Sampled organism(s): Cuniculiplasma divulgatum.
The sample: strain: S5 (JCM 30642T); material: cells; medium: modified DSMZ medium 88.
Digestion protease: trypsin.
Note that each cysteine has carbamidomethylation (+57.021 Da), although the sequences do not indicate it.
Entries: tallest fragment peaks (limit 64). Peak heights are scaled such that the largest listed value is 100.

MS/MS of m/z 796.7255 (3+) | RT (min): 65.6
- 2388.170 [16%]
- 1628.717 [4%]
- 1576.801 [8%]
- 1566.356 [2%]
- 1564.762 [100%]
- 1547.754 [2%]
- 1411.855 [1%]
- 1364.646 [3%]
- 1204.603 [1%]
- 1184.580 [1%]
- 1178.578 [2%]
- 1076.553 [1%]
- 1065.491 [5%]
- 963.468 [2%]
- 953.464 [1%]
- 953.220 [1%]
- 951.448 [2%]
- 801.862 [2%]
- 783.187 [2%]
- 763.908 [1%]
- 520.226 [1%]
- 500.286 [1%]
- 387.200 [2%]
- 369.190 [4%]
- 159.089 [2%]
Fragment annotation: [(963.468, "y8"), (1076.553, "y9"), (1204.603, "y10"), (1184.580, "b11"), (953.464, "b9-H2O"), (2388.170, "prec")]
Peptide: NMNLVGNDLNVQIQDNINTMK
Confidence in the match: tentative, 60%
Alternative assignments: none